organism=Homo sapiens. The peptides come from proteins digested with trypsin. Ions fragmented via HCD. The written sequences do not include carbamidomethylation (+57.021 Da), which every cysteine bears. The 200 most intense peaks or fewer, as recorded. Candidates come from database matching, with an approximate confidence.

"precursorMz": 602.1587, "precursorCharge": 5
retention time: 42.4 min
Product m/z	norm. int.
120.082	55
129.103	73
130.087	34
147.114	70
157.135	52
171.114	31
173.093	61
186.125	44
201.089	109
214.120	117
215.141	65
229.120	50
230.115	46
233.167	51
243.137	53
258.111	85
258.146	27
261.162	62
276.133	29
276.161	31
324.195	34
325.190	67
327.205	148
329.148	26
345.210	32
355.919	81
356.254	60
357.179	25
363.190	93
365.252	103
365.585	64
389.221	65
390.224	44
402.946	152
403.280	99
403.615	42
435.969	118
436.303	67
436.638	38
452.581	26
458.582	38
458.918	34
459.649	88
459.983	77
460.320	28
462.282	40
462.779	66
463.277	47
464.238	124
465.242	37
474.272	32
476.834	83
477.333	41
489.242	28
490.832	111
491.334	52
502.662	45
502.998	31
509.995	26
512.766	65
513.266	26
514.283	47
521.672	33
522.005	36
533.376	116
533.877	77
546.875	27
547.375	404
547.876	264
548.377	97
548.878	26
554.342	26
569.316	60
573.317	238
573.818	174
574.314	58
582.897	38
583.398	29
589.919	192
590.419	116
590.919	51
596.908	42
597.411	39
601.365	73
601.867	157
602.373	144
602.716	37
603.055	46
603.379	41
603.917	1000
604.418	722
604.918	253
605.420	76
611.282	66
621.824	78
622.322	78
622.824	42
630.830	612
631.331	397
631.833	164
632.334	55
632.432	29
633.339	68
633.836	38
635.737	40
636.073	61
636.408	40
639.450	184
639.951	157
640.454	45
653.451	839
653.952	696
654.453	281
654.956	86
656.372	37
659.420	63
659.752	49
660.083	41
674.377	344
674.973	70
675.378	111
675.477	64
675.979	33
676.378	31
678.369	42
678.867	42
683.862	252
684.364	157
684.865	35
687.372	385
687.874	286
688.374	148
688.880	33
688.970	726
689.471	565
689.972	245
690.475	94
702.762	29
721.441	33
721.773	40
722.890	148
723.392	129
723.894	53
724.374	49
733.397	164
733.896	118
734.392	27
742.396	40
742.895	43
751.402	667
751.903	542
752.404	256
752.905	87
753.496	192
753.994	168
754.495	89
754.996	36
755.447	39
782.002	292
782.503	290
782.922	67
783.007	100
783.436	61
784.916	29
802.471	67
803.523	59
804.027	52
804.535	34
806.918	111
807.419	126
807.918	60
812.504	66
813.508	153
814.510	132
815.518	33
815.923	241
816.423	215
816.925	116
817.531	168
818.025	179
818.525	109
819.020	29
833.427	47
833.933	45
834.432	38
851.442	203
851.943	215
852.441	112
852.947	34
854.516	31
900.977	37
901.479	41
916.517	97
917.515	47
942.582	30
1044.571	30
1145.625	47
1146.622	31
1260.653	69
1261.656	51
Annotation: y(1) = 147.114 | y(3) = 363.190 | y(4) = 464.238 | y(6) = 674.377 | y(7) = 802.471 | y(8) = 916.517 | y(9) = 1044.571 | y(10) = 1145.625 | y(10) 2+ = 573.317 | y(11) = 1260.653 | y(11) 2+ = 630.830 | y(12) 2+ = 687.372 | y(12) 3+ = 458.582 | y(13) 2+ = 722.890 | y(14) 2+ = 751.402 | y(15) 2+ = 815.923 | y(16) 2+ = 851.442 | y(17) 2+ = 900.977 | b(8) 2+ = 490.832 | b(9) 2+ = 547.375 | b(9) 3+ = 365.252 | b(10) 2+ = 603.917 | b(10) 3+ = 402.946 | b(11) 2+ = 653.451 | b(11) 3+ = 435.969 | b(12) 2+ = 688.970 | b(12) 3+ = 459.649 | b(13) 2+ = 753.496 | b(13) 3+ = 502.662 | b(14) 2+ = 782.002 | b(14) 3+ = 521.672 | y(1)-H2O = 129.103 | y(1)-NH3 = 130.087 | y(2)-H2O = 258.146 | y(3)-H2O 2+ = 173.093 | y(6)-H2O = 656.372 | y(9)-NH3 2+ = 514.283 | y(11)-H2O 2+ = 621.824 | y(11)-NH3 2+ = 622.322 | y(12)-H2O 2+ = 678.369 | y(14)-H2O 2+ = 742.396 | y(14)-NH3 2+ = 742.895 | y(15)-H2O 2+ = 806.918 | y(15)-NH3 2+ = 807.419 | internal VA = 171.114 | internal AE = 201.089 | internal IT = 215.141 | internal ID = 229.120 | internal TQ = 230.115 | internal AEG = 258.111 | internal AEGA = 329.148 | internal VAEG = 357.179 | b(9) 3+ iso1 = 365.585 | b(10) 3+ iso1 = 403.280 | b(10) 3+ iso2 = 403.615 | b(11) 3+ iso1 = 436.303 | b(11) 3+ iso2 = 436.638 | y(12) 3+ iso1 = 458.918 | b(12) 3+ iso1 = 459.983 | b(12) 3+ iso2 = 460.320 | y(4) iso1 = 465.242 | b(8) 2+ iso1 = 491.334 | b(13) 3+ iso1 = 502.998 | b(14) 3+ iso1 = 522.005 | b(9) 2+ iso1 = 547.876 | b(9) 2+ iso2 = 548.377 | b(9) 2+ iso3 = 548.878 | y(10) 2+ iso1 = 573.818 | b(10) 2+ iso1 = 604.418 | b(10) 2+ iso2 = 604.918 | b(10) 2+ iso3 = 605.420 | y(11)-NH3 2+ iso1 = 622.824 | y(11) 2+ iso1 = 631.331 | y(11) 2+ iso2 = 631.833 | y(11) 2+ iso3 = 632.334 | b(11) 2+ iso1 = 653.952 | b(11) 2+ iso2 = 654.453 | b(11) 2+ iso3 = 654.956 | y(6) iso1 = 675.378 | y(6) iso2 = 676.378 | y(12)-H2O 2+ iso1 = 678.867 | y(12) 2+ iso1 = 687.874 | y(12) 2+ iso2 = 688.374 | y(12) 2+ iso3 = 688.880 | b(12) 2+ iso1 = 689.471 | b(12) 2+ iso2 = 689.972 | b(12) 2+ iso3 = 690.475 | y(13) 2+ iso1 = 723.392 | y(13) 2+ iso2 = 723.894 | y(14) 2+ iso1 = 751.903 | y(14) 2+ iso2 = 752.404 | y(14) 2+ iso3 = 752.905 | b(13) 2+ iso1 = 753.994 | b(13) 2+ iso2 = 754.495 | b(13) 2+ iso3 = 754.996 | b(14) 2+ iso1 = 782.503 | b(14) 2+ iso2 = 783.007 | y(15)-NH3 2+ iso1 = 807.918 | y(15) 2+ iso1 = 816.423 | y(15) 2+ iso2 = 816.925 | y(16) 2+ iso1 = 851.943 | y(16) 2+ iso2 = 852.441 | y(16) 2+ iso3 = 852.947 | y(17) 2+ iso1 = 901.479 | y(8) iso1 = 917.515 | y(10) iso1 = 1146.622 | y(11) iso1 = 1261.656
Hits: {"ARKKRLNIIIVAEGAIDTQNKPITSEK": "99%"}
Modified residues: none; Calculated mass: 3005.7350 Da; Precursor error: +7.4 ppm; Organism: Homo sapiens; Measured neutral mass: 3005.757 Da